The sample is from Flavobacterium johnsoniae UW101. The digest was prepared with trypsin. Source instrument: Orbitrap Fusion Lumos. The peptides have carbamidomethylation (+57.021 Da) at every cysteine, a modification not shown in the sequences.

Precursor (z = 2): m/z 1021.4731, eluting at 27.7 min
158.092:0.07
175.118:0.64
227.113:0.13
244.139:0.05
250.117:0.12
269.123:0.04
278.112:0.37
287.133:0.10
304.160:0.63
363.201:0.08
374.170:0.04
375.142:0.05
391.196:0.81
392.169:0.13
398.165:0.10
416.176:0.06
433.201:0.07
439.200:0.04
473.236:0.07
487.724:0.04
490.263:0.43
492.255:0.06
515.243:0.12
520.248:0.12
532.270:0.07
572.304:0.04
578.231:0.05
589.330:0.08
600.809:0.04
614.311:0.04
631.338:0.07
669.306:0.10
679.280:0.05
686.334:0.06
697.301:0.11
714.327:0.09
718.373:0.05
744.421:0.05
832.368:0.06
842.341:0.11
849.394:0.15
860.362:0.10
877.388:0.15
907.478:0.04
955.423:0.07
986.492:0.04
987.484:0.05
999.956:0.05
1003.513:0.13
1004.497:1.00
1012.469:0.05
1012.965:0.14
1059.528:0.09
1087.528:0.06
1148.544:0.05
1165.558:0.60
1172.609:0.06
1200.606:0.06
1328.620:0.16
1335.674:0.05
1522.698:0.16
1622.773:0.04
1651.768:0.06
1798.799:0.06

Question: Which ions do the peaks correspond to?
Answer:
* 175.12 = y1
* 1165.56 = y10
* 1328.62 = y11
* 1522.70 = y13
* 877.39 = b7
* 849.39 = a7
* 1012.97 = precursor-NH3^2
* 227.11 = b2-NH3
* 392.17 = y3
* 520.25 = b4
* 697.30 = b6-NH3
* 842.34 = y7
* 860.36 = b7-NH3
* 714.33 = b6
* 1059.53 = a9
* 158.09 = y1-NH3
* 955.42 = y8
* 1172.61 = a10
* 686.33 = a6
* 492.26 = a4
* 1087.53 = b9
* 1200.61 = b10
* 1798.80 = y15
* 679.28 = y6
* 375.14 = y3-NH3
* 244.14 = b2
* 578.23 = y5
* 1012.47 = precursor-H2O^2
* 600.81 = b10^2
* 487.72 = b8^2

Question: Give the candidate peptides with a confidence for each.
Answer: SRFEGHYPILYTGECGR 99%